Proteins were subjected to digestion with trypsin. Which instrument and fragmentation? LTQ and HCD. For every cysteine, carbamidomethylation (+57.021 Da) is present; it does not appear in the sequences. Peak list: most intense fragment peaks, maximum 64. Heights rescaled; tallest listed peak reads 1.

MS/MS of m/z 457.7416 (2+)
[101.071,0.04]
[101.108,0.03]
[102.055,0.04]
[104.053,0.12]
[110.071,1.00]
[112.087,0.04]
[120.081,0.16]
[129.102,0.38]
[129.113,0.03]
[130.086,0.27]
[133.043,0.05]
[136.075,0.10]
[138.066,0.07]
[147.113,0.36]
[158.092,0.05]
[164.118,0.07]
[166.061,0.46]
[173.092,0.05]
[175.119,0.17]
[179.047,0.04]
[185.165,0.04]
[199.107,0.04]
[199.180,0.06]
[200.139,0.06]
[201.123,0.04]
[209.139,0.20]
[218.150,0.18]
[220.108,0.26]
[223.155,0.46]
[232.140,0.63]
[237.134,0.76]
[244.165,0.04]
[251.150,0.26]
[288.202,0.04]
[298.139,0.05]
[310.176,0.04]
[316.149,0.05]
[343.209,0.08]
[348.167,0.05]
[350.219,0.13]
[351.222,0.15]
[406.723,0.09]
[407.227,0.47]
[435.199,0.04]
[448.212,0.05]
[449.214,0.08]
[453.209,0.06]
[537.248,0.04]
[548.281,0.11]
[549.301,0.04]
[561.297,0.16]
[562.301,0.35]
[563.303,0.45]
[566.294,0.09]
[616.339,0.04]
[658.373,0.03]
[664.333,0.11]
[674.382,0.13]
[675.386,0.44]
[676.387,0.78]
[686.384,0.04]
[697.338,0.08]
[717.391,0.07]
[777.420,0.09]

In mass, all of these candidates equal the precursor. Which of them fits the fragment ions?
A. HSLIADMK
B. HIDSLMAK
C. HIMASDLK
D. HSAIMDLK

B, peptide HIDSLMAK. Matched ions (b and y): 2 for A, 9 for B, 4 for C and 3 for D.

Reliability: 99%
Peak annotations:
| m/z | ion |
|---|---|
| 101.108 | imm. K |
| 104.053 | imm. M |
| 110.071 | imm. H |
| 129.102 | y1-H2O |
| 130.086 | y1-NH3 |
| 147.113 | y1 |
| 200.139 | y2-H2O |
| 201.123 | y2-NH3 |
| 218.150 | y2 |
| 223.155 | a2 |
| 251.150 | b2 |
| 298.139 | internal IDS-H2O |
| 316.149 | internal IDS |
| 348.167 | b3-H2O |
| 435.199 | b4-H2O |
| 453.209 | b4 |
| 548.281 | b5-H2O |
| 549.301 | y5 |
| 566.294 | b5 |
| 664.333 | y6 |
| 697.338 | b6 |
| 777.420 | y7 |